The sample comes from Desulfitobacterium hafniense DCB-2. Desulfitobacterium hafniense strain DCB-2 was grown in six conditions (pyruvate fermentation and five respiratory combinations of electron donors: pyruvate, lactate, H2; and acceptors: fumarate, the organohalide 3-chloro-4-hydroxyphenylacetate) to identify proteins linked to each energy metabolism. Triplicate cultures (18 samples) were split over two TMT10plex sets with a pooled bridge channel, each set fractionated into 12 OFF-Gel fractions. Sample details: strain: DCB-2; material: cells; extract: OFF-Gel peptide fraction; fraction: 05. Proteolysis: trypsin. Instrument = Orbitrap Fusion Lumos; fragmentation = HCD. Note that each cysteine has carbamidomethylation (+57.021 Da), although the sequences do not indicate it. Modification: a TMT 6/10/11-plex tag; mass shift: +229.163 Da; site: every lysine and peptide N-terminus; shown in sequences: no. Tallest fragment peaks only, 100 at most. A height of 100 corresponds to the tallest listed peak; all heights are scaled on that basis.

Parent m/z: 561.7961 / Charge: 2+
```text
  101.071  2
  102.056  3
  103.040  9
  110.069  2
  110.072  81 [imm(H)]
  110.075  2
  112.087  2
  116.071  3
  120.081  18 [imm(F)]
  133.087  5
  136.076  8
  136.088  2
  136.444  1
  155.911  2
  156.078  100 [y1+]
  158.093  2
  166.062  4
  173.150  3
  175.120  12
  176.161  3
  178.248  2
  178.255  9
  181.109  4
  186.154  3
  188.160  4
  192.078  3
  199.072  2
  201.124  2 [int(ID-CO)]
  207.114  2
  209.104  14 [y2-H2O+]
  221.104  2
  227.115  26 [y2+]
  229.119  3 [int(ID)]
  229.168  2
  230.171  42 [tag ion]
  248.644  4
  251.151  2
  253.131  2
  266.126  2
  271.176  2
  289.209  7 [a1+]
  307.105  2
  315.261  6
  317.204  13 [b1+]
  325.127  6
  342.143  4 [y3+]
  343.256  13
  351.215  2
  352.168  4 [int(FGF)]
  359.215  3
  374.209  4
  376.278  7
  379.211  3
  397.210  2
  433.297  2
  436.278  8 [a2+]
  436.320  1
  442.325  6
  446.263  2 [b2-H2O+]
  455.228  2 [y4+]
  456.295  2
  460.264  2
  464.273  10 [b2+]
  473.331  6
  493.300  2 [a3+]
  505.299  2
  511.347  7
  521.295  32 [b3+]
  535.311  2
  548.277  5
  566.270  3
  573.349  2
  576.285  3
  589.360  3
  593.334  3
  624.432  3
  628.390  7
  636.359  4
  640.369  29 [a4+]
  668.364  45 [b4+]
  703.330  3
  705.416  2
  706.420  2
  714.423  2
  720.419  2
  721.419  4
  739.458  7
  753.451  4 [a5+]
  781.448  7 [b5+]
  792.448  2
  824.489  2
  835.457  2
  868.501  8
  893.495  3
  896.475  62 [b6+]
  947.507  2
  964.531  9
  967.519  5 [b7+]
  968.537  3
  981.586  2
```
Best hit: SFGFIDAH
Certainty: 0.99
Modifications: only the fixed ones | Theoretical neutral mass: 1121.5708 Da | Intensity explained: 65% | Bonds covered: 7 of 7 | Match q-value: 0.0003 | Protein: Chromosome segregation ATPase-like protein (Dhaf_2035, B8FRF7) | Taxon: Desulfitobacterium hafniense | Cleavage: one end was not made by the enzyme